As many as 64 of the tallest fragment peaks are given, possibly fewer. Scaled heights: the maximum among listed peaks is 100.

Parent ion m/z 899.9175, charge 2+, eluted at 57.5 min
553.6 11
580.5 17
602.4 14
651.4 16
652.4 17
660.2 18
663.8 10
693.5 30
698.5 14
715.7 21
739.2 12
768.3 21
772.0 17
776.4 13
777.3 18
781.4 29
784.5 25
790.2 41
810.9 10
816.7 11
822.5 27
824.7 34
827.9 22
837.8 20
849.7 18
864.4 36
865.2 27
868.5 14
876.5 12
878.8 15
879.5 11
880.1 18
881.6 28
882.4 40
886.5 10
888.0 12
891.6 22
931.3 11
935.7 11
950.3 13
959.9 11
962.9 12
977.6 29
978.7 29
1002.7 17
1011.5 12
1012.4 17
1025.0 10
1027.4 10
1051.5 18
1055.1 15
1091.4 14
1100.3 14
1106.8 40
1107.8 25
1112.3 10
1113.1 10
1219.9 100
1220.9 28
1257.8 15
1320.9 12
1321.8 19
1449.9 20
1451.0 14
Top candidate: GSSPDVHALLEITEESD - very high, 99%
Mods: none
Elemental formula: C75H119N19O32
Theoretical neutral mass: 1797.8269 Da
Error: -3.6 ppm
Matched intensity: 34%
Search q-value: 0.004
Identified fragments: b12 = 1219.9 | b15 2+ = 790.2 | b11 = 1106.8 | b9 = 864.4 | b16-H2O 2+ = 824.7 | y6 = 693.5 | b12 M+1 = 1220.9 | y7 = 822.5 | b11 M+1 = 1107.8 | b14 = 1449.9 | y5 = 580.5 | b14 M+1 = 1451.0 | b13 = 1320.9 | y8 = 935.7

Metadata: The analysed material came from Homo sapiens. The proteins underwent trypsin digestion. MS/MS on LTQ Orbitrap Velos, fragmentation by CID. Expect fragment mass errors of up to 0.5 m/z.